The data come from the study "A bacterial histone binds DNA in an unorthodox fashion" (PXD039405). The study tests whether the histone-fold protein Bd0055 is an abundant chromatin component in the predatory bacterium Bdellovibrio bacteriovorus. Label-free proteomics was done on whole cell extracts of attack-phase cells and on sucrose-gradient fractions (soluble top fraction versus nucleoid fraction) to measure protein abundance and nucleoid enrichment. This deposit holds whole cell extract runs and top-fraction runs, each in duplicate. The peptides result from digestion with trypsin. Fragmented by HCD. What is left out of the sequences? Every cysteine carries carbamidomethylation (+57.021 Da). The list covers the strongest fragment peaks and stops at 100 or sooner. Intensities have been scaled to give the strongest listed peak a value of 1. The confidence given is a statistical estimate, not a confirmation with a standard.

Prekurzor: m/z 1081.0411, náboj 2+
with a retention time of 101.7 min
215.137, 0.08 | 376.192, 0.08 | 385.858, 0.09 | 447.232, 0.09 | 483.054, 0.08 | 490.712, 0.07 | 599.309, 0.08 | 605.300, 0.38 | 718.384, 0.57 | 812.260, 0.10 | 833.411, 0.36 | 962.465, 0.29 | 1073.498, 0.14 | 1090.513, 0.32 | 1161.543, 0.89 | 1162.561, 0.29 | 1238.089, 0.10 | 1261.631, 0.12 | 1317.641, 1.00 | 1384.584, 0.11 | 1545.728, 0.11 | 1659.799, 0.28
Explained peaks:
215.137,b2+
376.192,y3+
447.232,y4+
599.309,b6-H2O+
605.300,y6+
718.384,y7+
833.411,y8+
962.465,y9+
1073.498,y10-NH3+
1090.513,y10+
1161.543,y11+
1317.641,y13+
1659.799,y16+
Possible sequences:
* LTSTVDNLGVAQEN[Deamidated]LSAANSR, 99%
Theoretical neutral mass: 2160.0659 Da | Precursor error: +0.8 ppm | Neutral mass: 2160.068 Da | Order not shown by the fragments: L1-T2, S3-V5, D6-L8, G9-V10, S16-A17, N19-R21